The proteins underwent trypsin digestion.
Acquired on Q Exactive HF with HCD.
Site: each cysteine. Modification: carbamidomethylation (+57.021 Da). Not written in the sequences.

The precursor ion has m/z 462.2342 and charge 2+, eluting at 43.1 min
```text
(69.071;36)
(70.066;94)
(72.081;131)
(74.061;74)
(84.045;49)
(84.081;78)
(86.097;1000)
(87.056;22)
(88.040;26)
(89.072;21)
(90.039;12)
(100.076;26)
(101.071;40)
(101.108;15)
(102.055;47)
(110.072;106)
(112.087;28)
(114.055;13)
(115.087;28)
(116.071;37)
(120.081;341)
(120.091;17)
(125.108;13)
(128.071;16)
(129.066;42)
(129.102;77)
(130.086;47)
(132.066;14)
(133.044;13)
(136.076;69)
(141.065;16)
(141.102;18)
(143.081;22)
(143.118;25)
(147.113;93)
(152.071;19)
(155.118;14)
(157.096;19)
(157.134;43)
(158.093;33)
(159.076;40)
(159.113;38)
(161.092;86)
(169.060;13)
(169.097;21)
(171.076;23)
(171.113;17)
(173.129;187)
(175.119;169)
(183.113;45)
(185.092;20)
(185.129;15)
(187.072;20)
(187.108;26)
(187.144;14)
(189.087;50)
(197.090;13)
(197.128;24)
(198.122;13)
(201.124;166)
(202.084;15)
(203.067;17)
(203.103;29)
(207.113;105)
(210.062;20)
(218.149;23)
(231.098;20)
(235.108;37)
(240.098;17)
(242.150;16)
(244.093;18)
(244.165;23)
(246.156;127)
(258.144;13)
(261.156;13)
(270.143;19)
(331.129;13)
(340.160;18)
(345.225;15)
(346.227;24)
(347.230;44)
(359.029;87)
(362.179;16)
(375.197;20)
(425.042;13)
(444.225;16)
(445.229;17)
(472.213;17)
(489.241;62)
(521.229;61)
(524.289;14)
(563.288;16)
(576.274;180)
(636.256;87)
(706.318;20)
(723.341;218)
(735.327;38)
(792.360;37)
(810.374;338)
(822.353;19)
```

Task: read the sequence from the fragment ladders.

Precursor m/z 462.2342, charge 2+, neutral mass 922.454 Da.

In the y series, reading runs from the C-terminus and begins at water plus a proton (19.018):
y1 175.119: +156.101 = R
y2 246.156: +71.037 = A
y3 375.197: +129.041 = E
y4 489.241: +114.044 = N
y5 576.274: +87.033 = S
y6 723.341: +147.067 = F
y7 810.374: +87.033 = S
MH+ exceeds the last y ion by 113.09, corresponding to L/I

The peptide assignment is ISFSNEAR, for which the calculated mass is 922.451 Da. These steps cannot tell L from I.

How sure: 0.99
Interpreted peaks: 86.097: Imm-L/I | 120.081: Imm-F | 810.374: y7 | 723.341: y6 | 173.129: a2 | 576.274: y5 | 175.119: y1 | 201.124: b2 | 246.156: y2 | 207.113: SF-CO internal | 489.241: y4 | 84.045: Imm-E-H2O | 102.055: Imm-E | 183.113: b2-H2O | 235.108: SF internal | 792.360: y7-H2O | 158.093: y1-NH3 | 112.087: Imm-R-NH3 | 87.056: Imm-N | 706.318: y6-NH3 | 375.197: y3 | 244.093: NE internal | 472.213: y4-NH3 | 362.179: y6++ | 202.084: SN internal